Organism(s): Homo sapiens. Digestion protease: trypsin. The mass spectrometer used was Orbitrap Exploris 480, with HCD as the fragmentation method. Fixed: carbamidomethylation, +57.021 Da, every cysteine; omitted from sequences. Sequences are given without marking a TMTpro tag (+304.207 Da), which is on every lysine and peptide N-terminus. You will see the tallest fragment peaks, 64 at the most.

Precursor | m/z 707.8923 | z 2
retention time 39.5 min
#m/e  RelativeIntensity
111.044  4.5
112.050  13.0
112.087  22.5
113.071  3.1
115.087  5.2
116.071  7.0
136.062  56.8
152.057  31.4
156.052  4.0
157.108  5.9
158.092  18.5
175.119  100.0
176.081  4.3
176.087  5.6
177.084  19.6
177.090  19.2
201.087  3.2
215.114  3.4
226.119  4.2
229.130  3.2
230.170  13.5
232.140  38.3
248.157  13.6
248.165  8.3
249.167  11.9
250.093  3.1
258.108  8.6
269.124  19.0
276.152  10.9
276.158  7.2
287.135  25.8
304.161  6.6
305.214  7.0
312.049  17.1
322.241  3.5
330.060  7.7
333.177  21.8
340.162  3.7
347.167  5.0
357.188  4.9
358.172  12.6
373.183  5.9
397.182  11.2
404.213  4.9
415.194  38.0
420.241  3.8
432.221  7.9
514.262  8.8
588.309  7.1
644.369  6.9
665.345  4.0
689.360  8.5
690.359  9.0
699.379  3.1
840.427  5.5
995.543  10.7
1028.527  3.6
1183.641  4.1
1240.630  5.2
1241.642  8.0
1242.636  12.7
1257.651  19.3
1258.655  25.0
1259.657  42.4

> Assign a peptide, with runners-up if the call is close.
DSKEDGR
Probability correct: 0.90

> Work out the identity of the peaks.
| m/z | ion |
|---|---|
| 175.119 | y1+ |
| 232.140 | y2+ |
| 347.167 | y3+ |
| 995.543 | y6+ |
| 420.241 | b1+ |
| 1183.641 | b5+ |
| 157.108 | y1-H2O+ |
| 158.092 | y1-NH3+ |
| 215.114 | y2-NH3+ |
| 699.379 | parent-NH3++ |
| 112.087 | R-NH3 immonium |
| 305.214 | tag ion |

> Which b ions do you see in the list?
b1 and b5.

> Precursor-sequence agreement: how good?
With a calculated m/z of 707.8927, the error comes to -0.6 ppm.

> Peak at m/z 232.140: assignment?
The ion y2+ gives the peak at m/z 232.140; it corresponds to the last 2 residues (GR), charge 1+.